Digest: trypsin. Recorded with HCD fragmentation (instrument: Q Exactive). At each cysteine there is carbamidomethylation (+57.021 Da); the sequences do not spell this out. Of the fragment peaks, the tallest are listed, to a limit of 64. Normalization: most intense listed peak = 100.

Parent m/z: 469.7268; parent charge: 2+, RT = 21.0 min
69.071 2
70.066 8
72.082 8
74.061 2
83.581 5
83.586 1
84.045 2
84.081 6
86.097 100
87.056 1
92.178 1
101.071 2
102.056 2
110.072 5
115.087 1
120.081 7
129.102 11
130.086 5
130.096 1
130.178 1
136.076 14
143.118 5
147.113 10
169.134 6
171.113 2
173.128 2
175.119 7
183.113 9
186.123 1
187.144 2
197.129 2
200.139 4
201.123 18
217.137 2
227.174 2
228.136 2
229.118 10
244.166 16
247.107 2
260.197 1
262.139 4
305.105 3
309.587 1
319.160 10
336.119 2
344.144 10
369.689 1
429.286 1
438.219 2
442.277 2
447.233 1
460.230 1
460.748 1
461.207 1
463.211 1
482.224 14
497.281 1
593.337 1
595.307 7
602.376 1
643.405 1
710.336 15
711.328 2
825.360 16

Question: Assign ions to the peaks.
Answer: 147.113 -> y1 +K, 262.139 -> y2 +D, 319.160 -> y3 +G, 482.224 -> y4 +Y, 595.307 -> y5 +I, 710.336 -> y6 +D, 825.360 -> y7 +D, 229.118 -> b2 +ID, 344.144 -> b3 +D, 129.102 -> y1-H2O, 130.086 -> y1-NH3, 201.123 -> a2, 336.119 -> internal YGD, 84.081 -> K-NH3 immonium, 86.097 -> L/I immonium, 136.076 -> Y immonium

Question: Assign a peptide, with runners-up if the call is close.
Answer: IDDIYGDK (very high, 99%)

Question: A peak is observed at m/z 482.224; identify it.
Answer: Assignment for m/z 482.224: y4, i.e. the last 4 residues (YGDK), charge 1+.

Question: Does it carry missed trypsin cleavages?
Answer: No missed sites.

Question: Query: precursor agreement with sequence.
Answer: The mass error is -0.2 ppm, as the calculated m/z is 469.7269.

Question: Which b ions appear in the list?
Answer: b2 and b3.